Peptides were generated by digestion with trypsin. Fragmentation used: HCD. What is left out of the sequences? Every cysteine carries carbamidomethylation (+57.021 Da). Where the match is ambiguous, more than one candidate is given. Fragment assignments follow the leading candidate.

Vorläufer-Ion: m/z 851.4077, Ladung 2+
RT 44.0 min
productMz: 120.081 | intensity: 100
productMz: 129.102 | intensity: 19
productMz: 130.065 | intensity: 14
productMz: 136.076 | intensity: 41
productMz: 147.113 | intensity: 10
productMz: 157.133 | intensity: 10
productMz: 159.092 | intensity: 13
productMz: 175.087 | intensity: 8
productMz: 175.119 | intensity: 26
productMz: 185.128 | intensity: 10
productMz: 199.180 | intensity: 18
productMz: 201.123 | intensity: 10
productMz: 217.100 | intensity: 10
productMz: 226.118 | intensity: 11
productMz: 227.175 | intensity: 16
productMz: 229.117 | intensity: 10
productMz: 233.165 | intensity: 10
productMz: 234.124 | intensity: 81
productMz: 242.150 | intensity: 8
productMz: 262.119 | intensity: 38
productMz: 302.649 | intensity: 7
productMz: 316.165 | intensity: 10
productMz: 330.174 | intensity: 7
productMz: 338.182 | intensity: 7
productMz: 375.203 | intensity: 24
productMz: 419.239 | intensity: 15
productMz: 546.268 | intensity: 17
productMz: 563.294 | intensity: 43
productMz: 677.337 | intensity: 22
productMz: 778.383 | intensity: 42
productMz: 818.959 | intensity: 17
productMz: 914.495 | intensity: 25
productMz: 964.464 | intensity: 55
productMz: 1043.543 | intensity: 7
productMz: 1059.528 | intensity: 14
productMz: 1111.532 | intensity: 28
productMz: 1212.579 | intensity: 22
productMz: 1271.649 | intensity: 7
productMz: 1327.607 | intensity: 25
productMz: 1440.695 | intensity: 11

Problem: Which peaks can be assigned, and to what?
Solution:
- imm(F), 120.081
- imm(Y), 136.076
- imm(W), 159.092
- y1, 175.119
- internal-LD-CO, 201.123
- internal-PQ, 226.118
- internal-LD, 229.117
- a2, 234.124
- b2, 262.119
- y2, 338.182
- b3, 375.203
- y4-NH3, 546.268
- y4, 563.294
- y5, 677.337
- y6, 778.383
- y7, 964.464
- y8, 1111.532
- y9, 1212.579
- y10, 1327.607
- y11, 1440.695

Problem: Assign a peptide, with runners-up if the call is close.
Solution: NFLDTFWTNPQYR
Certainty: very strong, 99%

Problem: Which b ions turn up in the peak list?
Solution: b2 and b3.

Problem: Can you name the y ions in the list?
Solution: y1, y2, y4, y5, y6, y7, y8, y9, y10 and y11.

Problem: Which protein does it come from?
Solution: Calpain A (EmuJ_000911200, A0A068Y9K5), residues 447 to 459.